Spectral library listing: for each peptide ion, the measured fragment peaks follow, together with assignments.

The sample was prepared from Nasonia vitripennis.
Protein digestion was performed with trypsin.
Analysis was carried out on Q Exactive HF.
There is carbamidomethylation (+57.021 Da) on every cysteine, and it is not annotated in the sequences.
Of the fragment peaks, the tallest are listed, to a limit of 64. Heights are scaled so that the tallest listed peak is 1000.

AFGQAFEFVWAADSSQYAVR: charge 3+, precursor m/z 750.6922
157.13 = 87,
159.09 = 1000 [immonium W],
173.13 = 474,
175.12 = 322 [y1],
185.13 = 99,
186.09 = 77 [GQ internal],
187.09 = 120,
191.12 = 227 [a2],
199.18 = 140,
201.12 = 362,
215.14 = 94,
219.11 = 168 [b2],
227.18 = 93,
229.12 = 89,
230.13 = 75,
235.11 = 70 [YA internal],
242.15 = 159,
258.13 = 99 [b3-H2O],
261.16 = 70,
274.19 = 110 [y2],
277.12 = 90 [FE internal],
345.22 = 164 [y3],
404.19 = 76 [b4],
475.23 = 86 [b5],
508.29 = 259 [y4],
534.24 = 180,
594.30 = 84,
636.35 = 175 [y5],
647.33 = 107,
661.33 = 70,
718.37 = 121,
723.38 = 430 [y6],
752.35 = 85,
780.38 = 94,
782.39 = 72,
783.40 = 85,
797.40 = 91,
810.41 = 654 [y7],
850.41 = 81,
851.41 = 88,
864.44 = 74,
866.45 = 70,
874.47 = 207,
898.40 = 165 [b8],
899.41 = 107,
907.44 = 70,
908.44 = 87,
923.47 = 97,
925.43 = 726 [y8],
960.45 = 132,
961.48 = 73,
973.53 = 89,
974.51 = 70,
978.47 = 106,
979.47 = 110 [b9-H2O],
996.47 = 846 [y9],
1052.56 = 72,
1053.08 = 83,
1067.51 = 548 [y10],
1107.51 = 157,
1220.62 = 72,
1253.59 = 290 [y11],
1255.60 = 96,
1450.72 = 70
Chance of being right: 99%

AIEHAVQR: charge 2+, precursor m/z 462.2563
70.07 = 62,
72.08 = 24 [immonium V],
73.05 = 24,
84.08 = 106,
86.10 = 378 [immonium L/I],
91.06 = 103,
102.06 = 27 [immonium E],
107.72 = 14,
110.07 = 231 [immonium H],
129.10 = 578,
130.09 = 27,
131.64 = 14,
136.08 = 89,
147.11 = 57,
149.04 = 22,
157.13 = 1000 [a2],
158.09 = 14 [y1-NH3],
167.06 = 66,
175.12 = 179 [y1],
185.13 = 361 [b2],
209.10 = 14 [HA internal],
214.88 = 18,
221.10 = 49,
223.06 = 21,
225.04 = 21,
228.13 = 23 [VQ internal],
242.19 = 23,
246.16 = 18,
249.10 = 117 [EH-H2O internal],
267.11 = 129 [EH internal],
303.18 = 99 [y2],
305.67 = 619 [y5^2+],
314.17 = 15 [b3],
320.13 = 17,
341.02 = 83,
352.68 = 17,
355.07 = 91,
359.03 = 744,
361.19 = 332 [y6-H2O^2+],
370.20 = 308 [y6^2+],
392.20 = 14,
402.25 = 205 [y3],
405.21 = 97,
414.25 = 25,
423.24 = 48 [a4],
426.74 = 143 [y7^2+],
429.09 = 323,
431.73 = 20,
444.74 = 25,
445.12 = 24,
445.24 = 47,
451.23 = 62 [b4],
453.25 = 16 [prec-H2O^2+],
453.75 = 24,
473.28 = 617 [y4],
494.27 = 20 [a5],
522.27 = 60 [b5],
610.35 = 409 [y5],
621.34 = 16 [b6],
659.47 = 16,
663.31 = 18,
681.32 = 160,
721.37 = 25 [y6-H2O],
739.38 = 377 [y6]
Chance of being right: 99%